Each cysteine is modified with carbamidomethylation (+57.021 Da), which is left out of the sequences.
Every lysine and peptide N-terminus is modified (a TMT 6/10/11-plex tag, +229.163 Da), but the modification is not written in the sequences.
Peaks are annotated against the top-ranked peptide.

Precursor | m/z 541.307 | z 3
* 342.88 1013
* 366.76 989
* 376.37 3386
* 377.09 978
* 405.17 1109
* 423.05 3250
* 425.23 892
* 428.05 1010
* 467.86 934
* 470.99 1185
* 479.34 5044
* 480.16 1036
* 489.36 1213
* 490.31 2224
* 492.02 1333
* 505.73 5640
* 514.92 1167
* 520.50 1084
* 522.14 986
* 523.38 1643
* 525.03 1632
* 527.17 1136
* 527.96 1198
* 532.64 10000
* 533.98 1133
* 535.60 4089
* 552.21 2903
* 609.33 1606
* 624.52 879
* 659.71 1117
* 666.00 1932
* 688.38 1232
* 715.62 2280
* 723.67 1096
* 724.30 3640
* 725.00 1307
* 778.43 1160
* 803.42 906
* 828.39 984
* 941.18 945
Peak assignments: 405.17 y3, 552.21 y4, 778.43 y6, 423.05 b5++, 479.34 b6++, 609.33 b8++, 659.71 b9++, 724.30 b10++
Top candidate: RESELLLFTER [98%]
PTMs: only the fixed ones | Calculated monoisotopic mass: 1620.9038 Da | Share of listed intensity explained: 26% | Bond coverage: 6 of 10 | Organism: Homo sapiens | Order taken from the database: R1-L5

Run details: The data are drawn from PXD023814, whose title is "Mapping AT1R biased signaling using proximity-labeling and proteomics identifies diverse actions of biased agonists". Organism(s): Homo sapiens. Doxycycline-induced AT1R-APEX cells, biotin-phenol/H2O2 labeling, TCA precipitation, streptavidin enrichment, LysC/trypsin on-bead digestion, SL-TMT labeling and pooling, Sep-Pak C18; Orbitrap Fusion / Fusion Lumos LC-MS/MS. Recorded for this sample: material: cells (streptavidin-enriched proximity-labeled proteins); genotype: doxycycline-inducible AT1R-APEX overexpression; extract: biotin-streptavidin enrichment; method: TMT multiplexed labeling, Orbitrap. Protease used: trypsin. Precursors were fragmented using CID. Low-resolution MS/MS; allow 0.5 m/z on fragment masses.